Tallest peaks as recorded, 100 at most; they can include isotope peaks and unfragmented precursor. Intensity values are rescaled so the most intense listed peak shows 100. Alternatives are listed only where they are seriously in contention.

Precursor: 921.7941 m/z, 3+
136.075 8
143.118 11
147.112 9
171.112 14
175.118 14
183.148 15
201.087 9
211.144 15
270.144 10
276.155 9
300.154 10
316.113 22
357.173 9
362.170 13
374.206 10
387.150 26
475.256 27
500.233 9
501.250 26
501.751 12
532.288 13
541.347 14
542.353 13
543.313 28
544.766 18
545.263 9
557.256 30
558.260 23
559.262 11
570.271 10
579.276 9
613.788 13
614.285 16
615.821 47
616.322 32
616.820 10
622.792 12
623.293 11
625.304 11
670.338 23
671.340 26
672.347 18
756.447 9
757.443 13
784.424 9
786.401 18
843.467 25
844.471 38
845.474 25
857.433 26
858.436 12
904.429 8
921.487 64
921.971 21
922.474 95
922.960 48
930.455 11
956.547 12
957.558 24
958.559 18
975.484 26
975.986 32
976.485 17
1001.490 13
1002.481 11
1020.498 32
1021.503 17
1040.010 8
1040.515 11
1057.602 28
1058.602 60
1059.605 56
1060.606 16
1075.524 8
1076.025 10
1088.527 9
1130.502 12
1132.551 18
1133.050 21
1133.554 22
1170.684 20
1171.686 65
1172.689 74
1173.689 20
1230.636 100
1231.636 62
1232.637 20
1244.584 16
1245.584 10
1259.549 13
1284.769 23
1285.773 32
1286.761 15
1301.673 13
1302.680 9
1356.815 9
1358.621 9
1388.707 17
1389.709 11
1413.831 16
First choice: TPYIPETQASSSLSAPLYANEPAVEK (confidence 99%)
Elemental formula: C123H191N29O43; Calculated monoisotopic mass: 2762.3651 Da; Error: -1.7 ppm; Share of listed intensity explained: 29%; Backbone bonds with an ion: 14 of 25; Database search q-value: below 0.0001; Organism: Bacteroides intestinalis; Observed mass: 2762.360 Da; Order not shown by the fragments: T1-Y3, P5-Q8, S11-L13, P16-L17, N20-E21, P22-V24
Fragment annotation: Imm-Y (136.075), y_1 (147.112), a_2 (171.112), y_2 (276.155), b_3 (362.170), int. PYI (374.206), b_4 (475.256), y_5 (543.313), y_11^2 (615.821), y_11^2 M+1 (616.322), y_11^2 M+2 (616.820), y_7 (786.401), y_8 (857.433), y_8 M+1 (858.436), b_8 (930.455), b_9 (1001.490), y_9-H2O (1002.481), y_9 (1020.498), y_9 M+1 (1021.503), b_10 (1088.527), y_11 (1230.636), y_11 M+1 (1231.636), y_11 M+2 (1232.637), b_12-H2O (1244.584), b_12-H2O M+1 (1245.584), y_12 (1301.673), y_12 M+1 (1302.680), y_13 (1388.707), y_13 M+1 (1389.709)
Probable co-eluting peptide: AVEEGAIITLSNTPVAVR [z=2] - y_1 (175.118), b_3 (300.154), y_5 (541.347), b_6 (557.256), b_7 (670.338), y_8 (843.467), y_9 (956.547), y_10 (1057.602), y_11 (1170.684)

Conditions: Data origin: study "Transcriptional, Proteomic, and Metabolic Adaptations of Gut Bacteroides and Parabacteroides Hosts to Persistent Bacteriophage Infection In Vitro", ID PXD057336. Digestion protease: trypsin. Fragmentation was carried out by HCD, with Orbitrap Exploris 480 as the instrument.